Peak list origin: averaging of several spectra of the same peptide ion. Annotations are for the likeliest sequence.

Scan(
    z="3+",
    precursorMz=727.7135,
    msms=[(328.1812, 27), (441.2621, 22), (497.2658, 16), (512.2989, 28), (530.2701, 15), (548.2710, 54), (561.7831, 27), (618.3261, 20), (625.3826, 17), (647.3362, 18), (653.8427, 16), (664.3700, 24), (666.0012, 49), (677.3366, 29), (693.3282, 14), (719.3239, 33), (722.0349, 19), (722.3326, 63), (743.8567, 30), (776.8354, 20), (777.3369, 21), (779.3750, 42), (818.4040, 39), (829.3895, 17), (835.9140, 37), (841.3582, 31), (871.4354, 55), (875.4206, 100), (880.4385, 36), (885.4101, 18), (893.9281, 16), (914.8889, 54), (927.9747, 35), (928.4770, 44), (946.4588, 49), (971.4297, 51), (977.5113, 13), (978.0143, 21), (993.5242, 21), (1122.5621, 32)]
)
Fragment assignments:
* 548.2710 = y6
* 647.3362 = y7
* 818.4040 = y9
* 875.4206 = y10
* 946.4588 = y11
* 530.2701 = y12(2+)
* 664.3700 = b6
* 880.4385 = b8
* 993.5242 = b9
* 497.2658 = b9(2+)
* 1122.5621 = b10
* 561.7831 = b10(2+)
* 618.3261 = b11(2+)
* 653.8427 = b12(2+)
* 722.0349 = precursor-NH3(3+)
Likeliest peptide: SHLNIVSELELAGGNVGASASR
Est. probability: 90%
PTMs: none; Matched intensity: 38%; Bond coverage: 9 of 21; Order not fixed by the main ion series: S1-V6, S7-E8, G14-N15, G17-R22

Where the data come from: The sample is from Zea mays. Ions fragmented via CID.